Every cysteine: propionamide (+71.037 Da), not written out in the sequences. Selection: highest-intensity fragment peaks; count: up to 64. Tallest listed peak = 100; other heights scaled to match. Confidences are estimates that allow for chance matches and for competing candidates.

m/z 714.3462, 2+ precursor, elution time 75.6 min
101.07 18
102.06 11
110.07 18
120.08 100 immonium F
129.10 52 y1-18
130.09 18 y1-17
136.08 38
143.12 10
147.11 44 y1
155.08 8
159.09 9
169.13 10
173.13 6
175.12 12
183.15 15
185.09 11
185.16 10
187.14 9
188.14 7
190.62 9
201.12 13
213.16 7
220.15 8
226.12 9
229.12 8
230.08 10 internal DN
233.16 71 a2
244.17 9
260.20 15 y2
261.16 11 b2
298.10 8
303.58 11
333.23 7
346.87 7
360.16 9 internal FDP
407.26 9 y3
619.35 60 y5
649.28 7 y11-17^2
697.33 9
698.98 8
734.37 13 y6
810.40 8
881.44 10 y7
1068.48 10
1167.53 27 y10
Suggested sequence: IFGDNFDPDFIK (99%)
Formula: C68H94N14O20; Calculated mass: 1426.6769 Da; Mass error: +0.7 ppm; Intensity explained: 58%; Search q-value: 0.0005; Protein match: Serine/threonine-protein kinase Sgk3 (SGK3, F1MSV4); Taxon: Bos taurus; Precursor neutral mass: 1426.678 Da; Stretches of unproven order: I1-F2, G3-N5, P8-D9

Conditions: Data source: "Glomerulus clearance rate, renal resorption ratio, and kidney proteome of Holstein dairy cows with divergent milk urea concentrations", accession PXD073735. Sample species: Bos taurus. Conditions of this sample: strain: German Holstein; material: kidney cortex and medulla; medium: total mixed ration, 15% crude protein. Protein digestion was performed with trypsin. Tandem mass spectra were obtained on Q Exactive HF.